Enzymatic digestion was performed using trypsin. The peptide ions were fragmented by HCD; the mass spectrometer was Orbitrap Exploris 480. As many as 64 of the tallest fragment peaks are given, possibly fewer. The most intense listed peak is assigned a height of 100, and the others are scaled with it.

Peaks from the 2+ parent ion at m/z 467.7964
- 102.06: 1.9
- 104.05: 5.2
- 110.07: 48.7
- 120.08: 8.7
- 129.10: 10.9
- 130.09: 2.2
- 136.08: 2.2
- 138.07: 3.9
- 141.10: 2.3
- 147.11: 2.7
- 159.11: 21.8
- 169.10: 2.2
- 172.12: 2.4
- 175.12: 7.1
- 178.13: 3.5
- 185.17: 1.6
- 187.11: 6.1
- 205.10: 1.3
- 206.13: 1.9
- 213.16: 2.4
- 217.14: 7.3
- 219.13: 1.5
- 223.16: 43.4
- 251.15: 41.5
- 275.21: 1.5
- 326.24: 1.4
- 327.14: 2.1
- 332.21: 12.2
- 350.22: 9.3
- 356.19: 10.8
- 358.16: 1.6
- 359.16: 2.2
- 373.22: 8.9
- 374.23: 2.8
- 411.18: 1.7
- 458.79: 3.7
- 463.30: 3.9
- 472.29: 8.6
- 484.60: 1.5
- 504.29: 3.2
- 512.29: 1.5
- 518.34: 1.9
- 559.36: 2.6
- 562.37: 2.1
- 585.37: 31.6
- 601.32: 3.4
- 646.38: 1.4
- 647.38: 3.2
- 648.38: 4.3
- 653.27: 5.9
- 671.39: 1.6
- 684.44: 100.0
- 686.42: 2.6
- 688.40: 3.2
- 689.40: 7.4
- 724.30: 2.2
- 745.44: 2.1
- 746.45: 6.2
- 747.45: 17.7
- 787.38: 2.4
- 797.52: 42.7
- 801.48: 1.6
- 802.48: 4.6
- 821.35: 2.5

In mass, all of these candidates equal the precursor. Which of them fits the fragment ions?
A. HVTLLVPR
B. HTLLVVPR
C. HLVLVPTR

Candidate C, HLVLVPTR. Matching b and y ions: 3 for A, 3 for B and 10 for C.

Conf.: high
Fragment ions: y6 = 684.44 | imm(H) = 110.07 | a2 = 223.16 | y7 = 797.52 | b2 = 251.15 | y5 = 585.37 | b3-H2O = 332.21 | y3-NH3 = 356.19 | b3 = 350.22 | y3 = 373.22 | y4 = 472.29 | y1 = 175.12 | b4 = 463.30 | precursor-H2O(2+) = 458.79 | LV internal = 213.16 | b5 = 562.37 | LV-CO internal = 185.17 | LVL internal = 326.24